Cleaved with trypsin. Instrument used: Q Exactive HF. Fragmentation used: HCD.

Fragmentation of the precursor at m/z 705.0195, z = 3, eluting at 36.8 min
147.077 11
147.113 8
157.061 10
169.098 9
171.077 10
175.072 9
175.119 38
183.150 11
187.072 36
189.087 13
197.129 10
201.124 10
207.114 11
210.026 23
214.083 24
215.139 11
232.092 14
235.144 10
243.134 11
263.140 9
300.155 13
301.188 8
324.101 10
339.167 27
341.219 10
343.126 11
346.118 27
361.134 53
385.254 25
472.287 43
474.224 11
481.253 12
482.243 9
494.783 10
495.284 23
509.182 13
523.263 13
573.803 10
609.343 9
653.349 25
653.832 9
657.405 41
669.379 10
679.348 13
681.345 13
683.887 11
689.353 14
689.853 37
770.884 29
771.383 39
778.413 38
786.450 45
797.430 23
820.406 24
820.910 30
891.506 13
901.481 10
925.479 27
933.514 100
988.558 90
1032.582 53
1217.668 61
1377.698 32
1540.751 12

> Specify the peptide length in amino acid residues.
18 amino acid residues.

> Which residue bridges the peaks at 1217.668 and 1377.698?
gap=160.030; residue=cysteine (C) with carbamidomethylation; residue mass=160.031

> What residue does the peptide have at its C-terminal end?
The residue is arginine (R).

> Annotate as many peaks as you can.
- a2, 147.08
- b2-18, 157.06
- b2, 175.07
- y1, 175.12
- internal-GE, 187.07
- b3-18, 214.08
- internal-EI-28, 215.14
- b3, 232.09
- internal-VY-28, 235.14
- internal-EI, 243.13
- internal-VY, 263.14
- internal-GEI, 300.16
- internal-YC[Carbamidomethyl], 324.10
- b4-18, 343.13
- internal-C[Carbamidomethyl]GQ, 346.12
- b4, 361.13
- y3, 385.25
- y4, 472.29
- b5, 474.22
- internal-YC[Carbamidomethyl]GQ, 509.18
- y10^2+, 609.34
- y5, 657.41
- y11^2+, 689.35
- y12^2+, 770.88
- y12^2+ iso1, 771.38
- y6, 786.45
- y13^2+, 820.41
- y13^2+ iso1, 820.91
- y7, 933.51
- y8, 1032.58
- y10, 1217.67
- y11, 1377.70
- y12, 1540.75

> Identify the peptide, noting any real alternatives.
SSGEIVYC[Carbamidomethyl]GQVFEK[Carbamidomethyl]SPLR, probability 0.90

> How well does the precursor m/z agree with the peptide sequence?
The theoretical value, m/z 705.0176, yields a relative error of +2.7 ppm.

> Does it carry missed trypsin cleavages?
Missed cleavages: none.

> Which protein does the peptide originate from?
Large ribosomal subunit protein eL20 (RPL18A, Q02543), residues 57 to 74.